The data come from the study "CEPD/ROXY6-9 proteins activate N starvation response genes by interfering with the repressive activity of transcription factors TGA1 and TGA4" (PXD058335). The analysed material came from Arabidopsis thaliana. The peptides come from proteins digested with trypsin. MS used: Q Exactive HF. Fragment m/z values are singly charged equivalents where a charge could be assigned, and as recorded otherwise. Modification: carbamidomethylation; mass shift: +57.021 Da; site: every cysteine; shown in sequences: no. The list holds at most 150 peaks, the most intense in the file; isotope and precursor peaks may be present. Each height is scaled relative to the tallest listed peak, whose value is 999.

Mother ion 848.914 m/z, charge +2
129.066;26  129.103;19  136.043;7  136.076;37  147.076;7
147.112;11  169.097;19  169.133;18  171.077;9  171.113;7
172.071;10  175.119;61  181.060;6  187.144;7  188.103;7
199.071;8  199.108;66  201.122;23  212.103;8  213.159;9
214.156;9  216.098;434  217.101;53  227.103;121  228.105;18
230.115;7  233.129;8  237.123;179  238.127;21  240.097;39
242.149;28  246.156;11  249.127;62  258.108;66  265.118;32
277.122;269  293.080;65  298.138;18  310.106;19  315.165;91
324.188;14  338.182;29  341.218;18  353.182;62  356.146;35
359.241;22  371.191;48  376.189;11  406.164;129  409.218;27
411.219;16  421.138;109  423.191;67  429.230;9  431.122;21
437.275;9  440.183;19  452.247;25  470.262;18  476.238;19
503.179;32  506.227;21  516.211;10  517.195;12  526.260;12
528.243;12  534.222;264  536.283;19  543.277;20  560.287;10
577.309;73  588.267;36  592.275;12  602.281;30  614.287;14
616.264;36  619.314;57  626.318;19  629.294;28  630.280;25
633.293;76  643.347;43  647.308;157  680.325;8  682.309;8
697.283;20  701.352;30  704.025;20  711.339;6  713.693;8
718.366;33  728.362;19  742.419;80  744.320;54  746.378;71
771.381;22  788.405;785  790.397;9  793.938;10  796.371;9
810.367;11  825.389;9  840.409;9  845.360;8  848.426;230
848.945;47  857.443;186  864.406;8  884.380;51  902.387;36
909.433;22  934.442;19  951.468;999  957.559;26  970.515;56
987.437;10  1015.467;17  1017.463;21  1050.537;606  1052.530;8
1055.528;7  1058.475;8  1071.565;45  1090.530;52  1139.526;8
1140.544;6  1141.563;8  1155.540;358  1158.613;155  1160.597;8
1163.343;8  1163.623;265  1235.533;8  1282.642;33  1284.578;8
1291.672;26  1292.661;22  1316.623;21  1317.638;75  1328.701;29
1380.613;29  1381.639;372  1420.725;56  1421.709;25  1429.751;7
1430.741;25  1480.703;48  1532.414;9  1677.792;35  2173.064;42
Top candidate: LM(+31.99)EQLVYPNPAAYR
P(correct): 85%
Lower-ranked matches: something unlisted (15%)
Modified residues: dioxidation on M2
Molecular formula: C76H117N19O23S
Backbone bonds with an ion: 10 of 13
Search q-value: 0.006
Neutral mass: 1695.813 Da
Residues the ladder does not order: L1-M2, P8-N9, P10-A11
Assigned peaks: 175.119 y1 | 338.182 y2 | 409.218 y3 | 577.309 y5 | 788.405 y7 | 951.468 y8 | 476.238 y8++ | 1050.537 y9 | 1163.623 y10 | 1291.672 y11 | 1420.725 y12 | 277.122 b2 | 406.164 b3 | 534.222 b4 | 647.308 b5 | 746.378 b6 | 909.433 b7 | 560.287 y5-NH3 | 771.381 y7-NH3 | 934.442 y8-NH3 | 516.211 b4-H2O | 517.195 b4-NH3 | 629.294 b5-H2O | 630.280 b5-NH3 | 728.362 b6-H2O | 249.127 a2 | 506.227 a4 | 619.314 a5 | 840.409 precursor-NH3++ | 169.097 internal PA | 212.103 internal PN | 213.159 internal LV | 214.156 internal QL-CO | 230.115 internal EQ-CO | 240.097 internal EQ-H2O | 242.149 internal QL | 258.108 internal EQ | 293.080 internal M(+31.99)E | 341.218 internal QLV | 353.182 internal EQL-H2O | 371.191 internal EQL | 421.138 internal M(+31.99)EQ | 470.262 internal EQLV | 136.076 imm Y